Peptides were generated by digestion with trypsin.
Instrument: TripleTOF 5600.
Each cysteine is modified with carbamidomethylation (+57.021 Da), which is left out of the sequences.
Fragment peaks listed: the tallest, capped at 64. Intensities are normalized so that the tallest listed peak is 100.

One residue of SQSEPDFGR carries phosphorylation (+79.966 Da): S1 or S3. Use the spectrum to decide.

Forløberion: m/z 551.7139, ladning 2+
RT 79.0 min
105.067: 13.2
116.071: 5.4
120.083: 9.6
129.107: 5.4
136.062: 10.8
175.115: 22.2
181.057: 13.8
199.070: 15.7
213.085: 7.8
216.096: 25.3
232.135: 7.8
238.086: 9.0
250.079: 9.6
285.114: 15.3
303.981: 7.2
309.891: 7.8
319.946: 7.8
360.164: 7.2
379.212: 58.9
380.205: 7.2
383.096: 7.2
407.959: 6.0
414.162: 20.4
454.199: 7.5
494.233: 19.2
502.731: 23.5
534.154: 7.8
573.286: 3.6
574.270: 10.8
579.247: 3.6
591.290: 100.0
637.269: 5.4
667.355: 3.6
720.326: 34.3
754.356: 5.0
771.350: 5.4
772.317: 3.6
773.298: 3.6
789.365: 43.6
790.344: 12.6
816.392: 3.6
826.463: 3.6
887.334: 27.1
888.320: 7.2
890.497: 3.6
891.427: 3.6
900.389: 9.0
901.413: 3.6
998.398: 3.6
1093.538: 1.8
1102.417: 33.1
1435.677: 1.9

Ion evidence (b2 at 216.096 and y7 at 887.334) fits S3, not S1. The position is S3, as in SQS[+79.9663]EPDFGR.

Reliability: 99%
Peak assignments: y5 at 591.290 | y3 at 379.212 | y7-H3PO4 at 789.365 | y6 at 720.326 | parent at 1102.417 | y7 at 887.334 | b2 at 216.096 | parent-H3PO4 2+ at 502.731 | b4-H3PO4 at 414.162 | y4 at 494.233 | b2-NH3 at 199.070 | b3-H3PO4 at 285.114 | y5-NH3 at 574.270 | F immonium at 120.083 | b3 at 383.096 | y5-H2O at 573.286 | b7-H3PO4 at 773.298